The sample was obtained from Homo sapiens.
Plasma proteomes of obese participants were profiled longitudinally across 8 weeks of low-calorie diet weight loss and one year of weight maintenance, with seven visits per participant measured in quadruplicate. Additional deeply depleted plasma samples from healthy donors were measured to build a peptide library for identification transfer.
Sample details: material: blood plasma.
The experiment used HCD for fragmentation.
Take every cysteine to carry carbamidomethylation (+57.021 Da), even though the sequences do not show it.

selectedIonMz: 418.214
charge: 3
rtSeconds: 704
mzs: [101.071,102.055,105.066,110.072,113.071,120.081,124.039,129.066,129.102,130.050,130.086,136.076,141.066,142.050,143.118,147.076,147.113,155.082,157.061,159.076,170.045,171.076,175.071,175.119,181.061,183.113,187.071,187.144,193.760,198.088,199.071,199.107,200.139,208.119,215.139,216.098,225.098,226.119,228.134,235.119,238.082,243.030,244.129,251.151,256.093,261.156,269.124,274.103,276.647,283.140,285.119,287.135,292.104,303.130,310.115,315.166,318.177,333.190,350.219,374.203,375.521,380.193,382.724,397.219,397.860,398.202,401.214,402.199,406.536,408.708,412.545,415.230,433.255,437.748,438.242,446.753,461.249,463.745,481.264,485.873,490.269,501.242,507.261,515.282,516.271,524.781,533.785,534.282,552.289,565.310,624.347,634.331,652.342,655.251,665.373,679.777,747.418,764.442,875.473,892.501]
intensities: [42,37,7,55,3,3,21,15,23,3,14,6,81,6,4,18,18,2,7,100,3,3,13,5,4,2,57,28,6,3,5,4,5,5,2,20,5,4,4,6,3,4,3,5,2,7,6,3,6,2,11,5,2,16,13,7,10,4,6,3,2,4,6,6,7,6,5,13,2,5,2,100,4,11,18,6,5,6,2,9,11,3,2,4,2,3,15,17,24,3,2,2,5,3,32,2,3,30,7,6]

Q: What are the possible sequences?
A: {"GESSQVLHPGNK": "secure"}

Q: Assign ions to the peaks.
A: 147.113: y1 +K; 261.156: y2 +N; 318.177: y3 +G; 415.230: y4 +P; 208.119: y4++; 552.289: y5 +H; 276.647: y5++; 665.373: y6 +L; 333.190: y6++; 764.442: y7 +V; 382.724: y7++; 892.501: y8 +Q; 446.753: y8++; 490.269: y9++ +S; 533.785: y10++ +S; 187.071: b2 +GE; 274.103: b3 +S; 129.102: y1-H2O; 130.086: y1-NH3; 244.129: y2-NH3; 397.219: y4-H2O; 398.202: y4-NH3; 747.418: y7-NH3; 875.473: y8-NH3; 438.242: y8-NH3++; 481.264: y9-H2O++; 524.781: y10-H2O++; 256.093: b3-H2O; 159.076: a2; 147.076: int(SS-CO); 155.082: int(PG); 157.061: int(SS-H2O); 175.071: int(SS); 198.088: int(SQ-H2O); 200.139: int(QV-CO); 216.098: int(SQ); 228.134: int(QV); 235.119: int(HP); 251.151: int(LH); 269.124: int(PGN); 285.119: int(SSQ-H2O); 303.130: int(SSQ); 315.166: int(SQV); 350.219: int(VLH); 402.199: int(SSQV); 101.071: immonium Q; 102.055: immonium E; 110.072: immonium H; 534.282: y10++ iso1

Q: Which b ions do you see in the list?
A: b2 and b3.